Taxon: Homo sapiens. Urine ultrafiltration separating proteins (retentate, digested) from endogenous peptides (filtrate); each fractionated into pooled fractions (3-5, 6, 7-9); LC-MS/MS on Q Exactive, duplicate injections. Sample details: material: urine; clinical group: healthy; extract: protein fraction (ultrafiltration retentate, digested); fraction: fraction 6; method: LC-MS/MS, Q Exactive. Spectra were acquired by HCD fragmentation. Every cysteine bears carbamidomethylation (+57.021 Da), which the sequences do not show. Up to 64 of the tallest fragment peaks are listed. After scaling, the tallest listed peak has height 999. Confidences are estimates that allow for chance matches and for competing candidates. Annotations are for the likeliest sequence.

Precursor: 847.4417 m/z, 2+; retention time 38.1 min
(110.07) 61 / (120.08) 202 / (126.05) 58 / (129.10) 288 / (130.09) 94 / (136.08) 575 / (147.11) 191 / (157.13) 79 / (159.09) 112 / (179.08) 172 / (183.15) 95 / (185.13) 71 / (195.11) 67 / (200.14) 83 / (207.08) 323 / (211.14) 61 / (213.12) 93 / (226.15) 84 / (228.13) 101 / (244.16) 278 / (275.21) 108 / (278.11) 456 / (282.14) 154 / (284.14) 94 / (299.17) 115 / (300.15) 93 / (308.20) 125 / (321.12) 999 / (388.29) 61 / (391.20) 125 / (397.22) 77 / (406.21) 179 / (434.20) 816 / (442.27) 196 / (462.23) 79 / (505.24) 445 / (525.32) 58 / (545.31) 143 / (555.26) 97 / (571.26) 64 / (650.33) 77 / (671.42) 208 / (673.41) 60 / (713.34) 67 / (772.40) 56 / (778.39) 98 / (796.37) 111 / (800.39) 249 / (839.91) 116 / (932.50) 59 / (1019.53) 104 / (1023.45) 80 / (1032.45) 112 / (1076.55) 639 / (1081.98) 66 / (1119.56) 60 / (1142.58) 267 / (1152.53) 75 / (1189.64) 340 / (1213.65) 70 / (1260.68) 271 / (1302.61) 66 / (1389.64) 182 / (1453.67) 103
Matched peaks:
- y1 +K, 147.11
- y2 +K, 275.21
- y3 +L, 388.29
- y5 +PW, 671.42
- y7 +TC, 932.50
- y8 +S, 1019.53
- y9 +G, 1076.55
- y10 +I, 1189.64
- y11 +A, 1260.68
- b1 +[Carbamyl]-Y, 207.08
- b2 +N, 321.12
- b3 +L, 434.20
- b4 +A, 505.24
- b9, 1023.45
- y1-H2O, 129.10
- y1-NH3, 130.09
- a1, 179.08
- a3, 406.21
- int(LA-CO), 157.13
- int(LA), 185.13
- int(NL-CO), 200.14
- int(NL), 228.13
- int(PW), 284.14
- int(NLA), 299.17
- int(PWL), 397.22
- int(PWLK), 525.32
- immonium Y, 136.08
- immonium W, 159.09
Ranking: {"[Carbamyl]-YNLAIGSTCPWLKK": 0.99}
Species: Homo sapiens | Measured neutral mass: 1692.869 Da